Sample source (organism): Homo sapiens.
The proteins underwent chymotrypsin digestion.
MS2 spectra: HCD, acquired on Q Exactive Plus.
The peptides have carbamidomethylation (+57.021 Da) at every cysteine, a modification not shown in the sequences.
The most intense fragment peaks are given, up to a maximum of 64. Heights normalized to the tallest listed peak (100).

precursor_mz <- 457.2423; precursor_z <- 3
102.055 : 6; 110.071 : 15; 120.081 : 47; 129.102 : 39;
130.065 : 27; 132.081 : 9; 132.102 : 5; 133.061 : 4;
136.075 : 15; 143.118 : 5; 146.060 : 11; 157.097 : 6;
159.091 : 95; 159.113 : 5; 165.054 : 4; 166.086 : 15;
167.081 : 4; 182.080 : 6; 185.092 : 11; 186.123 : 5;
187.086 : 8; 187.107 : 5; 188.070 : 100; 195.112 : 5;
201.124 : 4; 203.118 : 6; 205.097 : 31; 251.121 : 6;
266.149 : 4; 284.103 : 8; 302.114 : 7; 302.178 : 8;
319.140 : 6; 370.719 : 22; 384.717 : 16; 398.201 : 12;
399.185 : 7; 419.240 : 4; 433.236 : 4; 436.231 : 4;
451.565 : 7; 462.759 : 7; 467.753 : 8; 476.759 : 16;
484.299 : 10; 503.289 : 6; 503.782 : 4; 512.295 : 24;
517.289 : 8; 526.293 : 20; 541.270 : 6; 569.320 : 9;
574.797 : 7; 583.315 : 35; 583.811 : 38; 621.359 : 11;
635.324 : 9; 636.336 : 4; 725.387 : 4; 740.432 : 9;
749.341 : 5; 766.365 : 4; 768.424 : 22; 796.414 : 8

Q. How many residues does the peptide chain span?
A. 11 residues.

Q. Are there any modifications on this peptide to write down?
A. Nope.

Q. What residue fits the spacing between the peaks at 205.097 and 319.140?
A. The two peaks differ by 114.043; this matches asparagine (N), residue mass 114.043.

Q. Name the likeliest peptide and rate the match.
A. AQRKHFPSVNW 0.99

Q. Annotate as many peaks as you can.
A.
immonium H 110.07
immonium F 120.08
internal PS-CO 157.10
immonium W 159.09
internal SV-CO 159.11
internal PS-H2O 167.08
internal PS 185.09
y1-H2O 187.09
internal SV 187.11
y1 205.10
y2-NH3 302.11
b5-H2O++ 302.18
y2 319.14
b6++ 384.72
internal PSVN 398.20
p-NH3+++ 451.57
b8-H2O++ 467.75
b8++ 476.76
b4 484.30
b9-H2O++ 517.29
b9++ 526.29
b10-NH3++ 574.80
b10++ 583.32
b10++ iso1 583.81
b5 621.36
a6 740.43
b6 768.42

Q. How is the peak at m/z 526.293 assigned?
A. The signal at m/z 526.293 corresponds to b9++, namely the first 9 residues (AQRKHFPSV), charge 2+.